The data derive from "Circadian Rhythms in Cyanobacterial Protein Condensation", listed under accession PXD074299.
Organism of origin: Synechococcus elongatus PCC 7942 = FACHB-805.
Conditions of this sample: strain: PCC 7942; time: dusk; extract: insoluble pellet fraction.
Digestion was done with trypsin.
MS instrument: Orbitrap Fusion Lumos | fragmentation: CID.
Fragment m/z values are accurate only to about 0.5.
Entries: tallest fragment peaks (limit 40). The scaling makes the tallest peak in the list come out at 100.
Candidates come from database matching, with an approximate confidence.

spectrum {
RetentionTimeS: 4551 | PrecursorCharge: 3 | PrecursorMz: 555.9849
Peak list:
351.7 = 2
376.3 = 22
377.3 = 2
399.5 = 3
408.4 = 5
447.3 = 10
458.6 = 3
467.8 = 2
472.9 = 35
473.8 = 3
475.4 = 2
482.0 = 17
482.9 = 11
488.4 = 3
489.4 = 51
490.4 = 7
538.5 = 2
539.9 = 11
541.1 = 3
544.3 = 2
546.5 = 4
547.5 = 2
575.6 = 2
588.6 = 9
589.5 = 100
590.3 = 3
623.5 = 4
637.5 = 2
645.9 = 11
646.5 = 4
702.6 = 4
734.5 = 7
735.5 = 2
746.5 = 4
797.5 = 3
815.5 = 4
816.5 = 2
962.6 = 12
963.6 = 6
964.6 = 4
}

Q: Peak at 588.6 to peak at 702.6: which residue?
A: A residue mass of 114.0, that of asparagine (N), matches the observed gap of 114.0.

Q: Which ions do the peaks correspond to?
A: y1 +K(+229.16) (376.3), y2 +L (489.4), y3 +V (588.6), y4 +N (702.6), b4 (746.5), b5²⁺ +F (447.3), b7²⁺ +AN (539.9), b8²⁺ +V (589.5), b9²⁺ +L (645.9), y1 isotope (377.3), y2 isotope (490.4)

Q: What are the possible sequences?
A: (+229.16)-EVC(+57.02)QFANVLK(+229.16)
Assignment confidence: high

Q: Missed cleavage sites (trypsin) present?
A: There are none.